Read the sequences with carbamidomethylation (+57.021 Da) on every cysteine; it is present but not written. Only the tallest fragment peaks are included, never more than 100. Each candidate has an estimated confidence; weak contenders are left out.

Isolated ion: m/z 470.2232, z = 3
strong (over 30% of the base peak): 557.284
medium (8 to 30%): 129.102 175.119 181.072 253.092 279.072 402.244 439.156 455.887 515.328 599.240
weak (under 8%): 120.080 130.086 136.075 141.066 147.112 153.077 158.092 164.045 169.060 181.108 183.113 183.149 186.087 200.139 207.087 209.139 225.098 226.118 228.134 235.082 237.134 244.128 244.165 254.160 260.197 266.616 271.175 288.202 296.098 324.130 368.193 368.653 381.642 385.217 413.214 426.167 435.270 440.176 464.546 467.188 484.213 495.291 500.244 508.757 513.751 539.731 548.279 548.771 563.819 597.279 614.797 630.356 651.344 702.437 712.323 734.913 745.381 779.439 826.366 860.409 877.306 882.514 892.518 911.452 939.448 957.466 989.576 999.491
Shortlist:
  [Carbamyl]-HDPRDDDLNLR (0.99)
Molecular formula: C56H89N21O22
Precursor mass error: -0.9 ppm
Matched intensity: 63%
Neutral mass: 1407.648 Da
Order not fixed by the main ion series: none
Peak annotations:
- y9++, 557.284
- y4, 515.328
- int PRDDD, 599.240
- y1, 175.119
- b1, 181.072
- b7-NH3++, 439.156
- y3, 402.244
- b2, 296.098
- y9-NH3++, 548.771
- a1, 153.077
- y5, 630.356
- p-NH3+++, 464.546
- y7, 860.409
- b6-NH3++, 381.642
- int DPRD, 484.213
- y2, 288.202
- b7-NH3, 877.306
- y9-H2O++, 548.279
- b5-NH3++, 324.130
- int PR, 254.160
- y6, 745.381
- y1-NH3, 158.092
- y3-NH3, 385.217
- y2-NH3, 271.175
- y8-NH3++, 500.244
- y8-NH3, 999.491
- int LN, 228.134
- int LN-CO, 200.139
- int PRDDDL, 712.323
- y8++, 508.757
- b4-NH3++, 266.616
- y10++, 614.797

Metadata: Material from Homo sapiens was analysed. Recorded for this sample: clinical group: histologically normal; time: fetal; material: testis; extract: basic reversed-phase peptide fractionation; method: basic reversed-phase fractionation, LTQ Orbitrap Elite; fraction: 03. The digestion used trypsin. Fragmented by HCD.